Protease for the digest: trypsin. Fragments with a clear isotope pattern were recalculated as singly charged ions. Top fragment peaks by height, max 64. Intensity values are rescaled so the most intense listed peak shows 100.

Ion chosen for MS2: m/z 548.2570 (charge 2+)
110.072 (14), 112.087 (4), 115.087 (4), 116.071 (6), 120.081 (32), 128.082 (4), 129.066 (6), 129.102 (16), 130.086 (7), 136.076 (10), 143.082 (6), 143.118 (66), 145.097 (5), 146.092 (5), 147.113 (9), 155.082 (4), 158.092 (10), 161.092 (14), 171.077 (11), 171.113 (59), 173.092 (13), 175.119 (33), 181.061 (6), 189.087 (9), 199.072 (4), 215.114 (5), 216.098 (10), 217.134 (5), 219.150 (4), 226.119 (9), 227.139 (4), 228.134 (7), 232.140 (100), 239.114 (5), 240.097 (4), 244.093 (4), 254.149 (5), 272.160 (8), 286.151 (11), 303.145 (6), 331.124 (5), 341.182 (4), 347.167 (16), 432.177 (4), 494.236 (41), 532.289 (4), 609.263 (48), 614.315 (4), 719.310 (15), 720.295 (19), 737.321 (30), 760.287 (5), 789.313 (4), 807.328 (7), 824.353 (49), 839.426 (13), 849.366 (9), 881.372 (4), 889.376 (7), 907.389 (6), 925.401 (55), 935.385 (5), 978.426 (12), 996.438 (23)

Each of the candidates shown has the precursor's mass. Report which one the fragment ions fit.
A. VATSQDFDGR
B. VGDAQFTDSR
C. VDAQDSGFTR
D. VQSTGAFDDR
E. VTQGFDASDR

The answer is A, VATSQDFDGR. b and y ion matches: 11 for A, 2 for B, 2 for C, 3 for D and 2 for E.

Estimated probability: 99%
Annotation: 175.119 [y1]; 232.140 [y2]; 347.167 [y3]; 494.236 [y4]; 609.263 [y5]; 737.321 [y6]; 824.353 [y7]; 925.401 [y8]; 996.438 [y9]; 171.113 [b2]; 272.160 [b3]; 158.092 [y1-NH3]; 215.114 [y2-NH3]; 719.310 [y6-H2O]; 720.295 [y6-NH3]; 807.328 [y7-NH3]; 907.389 [y8-H2O]; 978.426 [y9-H2O]; 254.149 [b3-H2O]; 341.182 [b4-H2O]; 143.118 [a2]; 145.097 [AT-CO internal]; 155.082 [AT-H2O internal]; 161.092 [TS-CO internal]; 171.077 [TS-H2O internal]; 173.092 [AT internal]; 189.087 [TS internal]; 216.098 [SQ internal]; 244.093 [QD internal]; 331.124 [SQD internal]; 112.087 [imm(R-NH3)]; 120.081 [imm(F)]